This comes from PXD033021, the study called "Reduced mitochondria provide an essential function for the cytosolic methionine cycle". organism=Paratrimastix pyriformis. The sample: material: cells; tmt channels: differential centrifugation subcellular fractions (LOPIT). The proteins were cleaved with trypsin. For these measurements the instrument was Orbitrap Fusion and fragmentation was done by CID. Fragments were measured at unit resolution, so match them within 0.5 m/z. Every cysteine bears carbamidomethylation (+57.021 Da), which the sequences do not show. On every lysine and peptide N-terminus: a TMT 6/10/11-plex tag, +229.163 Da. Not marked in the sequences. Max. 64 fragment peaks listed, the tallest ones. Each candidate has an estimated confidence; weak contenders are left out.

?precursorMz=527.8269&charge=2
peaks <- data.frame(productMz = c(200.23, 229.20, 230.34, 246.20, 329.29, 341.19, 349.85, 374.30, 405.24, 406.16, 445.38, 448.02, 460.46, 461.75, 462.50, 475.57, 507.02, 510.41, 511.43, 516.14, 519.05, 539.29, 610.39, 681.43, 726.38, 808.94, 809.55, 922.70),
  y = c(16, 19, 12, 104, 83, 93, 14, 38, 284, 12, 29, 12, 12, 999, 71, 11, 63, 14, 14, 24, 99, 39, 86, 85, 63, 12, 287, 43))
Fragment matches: 246.20 = y(2) +LN; 374.30 = y(3) +Q; 445.38 = y(4) +A; 516.14 = y(5) +A; 726.38 = y(7) +PL; 329.29 = b(1) +V; 539.29 = b(3) +PL; 610.39 = b(4) +A; 681.43 = b(5) +A; 809.55 = b(6) +Q; 922.70 = b(7) +L; 519.05 = prec-H2O++
Peptide: VPLAAQLN (prob. 0.99)
Calculated mass: 1053.6385 Da | Error: +0.7 ppm | Share of listed intensity explained: 37% | Bond coverage: 6 of 7 | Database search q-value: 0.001 | Organism: Paratrimastix pyriformis | Observed mass: 1053.639 Da | Order taken from the database: P2-L3